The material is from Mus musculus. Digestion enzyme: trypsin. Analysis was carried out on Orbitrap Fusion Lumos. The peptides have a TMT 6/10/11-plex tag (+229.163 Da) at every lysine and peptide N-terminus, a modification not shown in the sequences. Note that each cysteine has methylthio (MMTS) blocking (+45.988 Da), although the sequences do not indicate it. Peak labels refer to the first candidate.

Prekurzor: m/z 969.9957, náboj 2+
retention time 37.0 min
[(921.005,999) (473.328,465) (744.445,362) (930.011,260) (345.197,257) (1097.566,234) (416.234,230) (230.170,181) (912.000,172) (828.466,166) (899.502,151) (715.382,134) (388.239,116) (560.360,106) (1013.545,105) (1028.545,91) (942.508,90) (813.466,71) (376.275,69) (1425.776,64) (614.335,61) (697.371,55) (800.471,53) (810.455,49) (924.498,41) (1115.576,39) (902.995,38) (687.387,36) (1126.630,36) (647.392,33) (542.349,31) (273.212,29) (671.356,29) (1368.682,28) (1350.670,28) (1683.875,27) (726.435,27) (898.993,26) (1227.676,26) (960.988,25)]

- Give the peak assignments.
  y(1) +K 376.28; y(2) +P 473.33; y(3) +S 560.36; y(4) +S 647.39; y(5) +P 744.45; b(1) +D 345.20; b(2) +A 416.23; b(4) +PT 614.34; b(5) +T 715.38; b(6) +L 828.47; b(7) +A 899.50; b(8) +E 1028.55; y(3)-H2O 542.35; y(5)-H2O 726.44; y(6)-H3PO4 813.47; y(7)-H3PO4 942.51; y(8)-H3PO4 1013.55; y(9)-H3PO4 1126.63; y(10)-H3PO4 1227.68; y(12)-H3PO4 1425.78; b(5)-H2O 697.37; b(6)-H2O 810.46; b(9)-H3PO4 1097.57; b(12)-H3PO4 1368.68; a(2) 388.24; a(5) 687.39; a(6) 800.47; prec-H3PO4++ 921.01; prec-H2O++ 960.99; cleaved tag 230.17

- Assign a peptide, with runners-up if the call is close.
  #1 DAPTTLAES(ph)PSSPK | 0.99

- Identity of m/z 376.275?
  The annotation at m/z 376.275 is y(1), which stands for the last residue (K), charge 1+.